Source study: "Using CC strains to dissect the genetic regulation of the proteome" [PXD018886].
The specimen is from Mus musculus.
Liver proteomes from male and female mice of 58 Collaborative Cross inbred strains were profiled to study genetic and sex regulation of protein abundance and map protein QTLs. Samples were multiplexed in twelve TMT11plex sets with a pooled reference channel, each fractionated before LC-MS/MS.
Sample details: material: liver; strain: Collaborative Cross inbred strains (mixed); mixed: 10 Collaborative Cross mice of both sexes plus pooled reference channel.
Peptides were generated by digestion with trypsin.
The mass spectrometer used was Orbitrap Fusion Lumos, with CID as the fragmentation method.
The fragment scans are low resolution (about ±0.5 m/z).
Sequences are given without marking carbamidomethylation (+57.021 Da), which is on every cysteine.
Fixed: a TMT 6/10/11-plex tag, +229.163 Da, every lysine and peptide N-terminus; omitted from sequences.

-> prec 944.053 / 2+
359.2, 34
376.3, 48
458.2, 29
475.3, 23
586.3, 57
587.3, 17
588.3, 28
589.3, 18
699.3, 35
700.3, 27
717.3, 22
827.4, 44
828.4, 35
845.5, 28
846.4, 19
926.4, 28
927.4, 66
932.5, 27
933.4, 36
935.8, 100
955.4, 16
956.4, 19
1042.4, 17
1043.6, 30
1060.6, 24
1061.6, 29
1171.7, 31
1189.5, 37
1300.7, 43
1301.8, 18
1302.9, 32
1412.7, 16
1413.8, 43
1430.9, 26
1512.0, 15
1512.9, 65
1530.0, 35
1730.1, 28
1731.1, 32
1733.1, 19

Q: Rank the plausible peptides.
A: EVQLQQSGAELVK
Probability correct: 99%
Other contenders: none found

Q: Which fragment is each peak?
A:
| m/z | ion |
|---|---|
| 376.3 | y1 |
| 475.3 | y2 |
| 588.3 | y3 |
| 717.3 | y4 |
| 845.5 | y6 |
| 932.5 | y7 |
| 1060.6 | y8 |
| 359.2 | b1 |
| 458.2 | b2 |
| 586.3 | b3 |
| 699.3 | b4 |
| 827.4 | b5 |
| 955.4 | b6 |
| 1042.4 | b7 |
| 1412.7 | b11 |
| 1043.6 | y8-NH3 |
| 935.8 | p-NH3²⁺ |
| 587.3 | b3 iso1 |
| 846.4 | y6 iso1 |

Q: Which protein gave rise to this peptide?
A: Ig heavy chain V region (P01741), residues 1 to 13; number of other genes with the same peptide: 4.

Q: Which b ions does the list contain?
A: b1, b2, b3, b4, b5, b6, b7 and b11.

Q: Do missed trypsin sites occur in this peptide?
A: It has none.

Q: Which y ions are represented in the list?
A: y1, y2, y3, y4, y6, y7 and y8.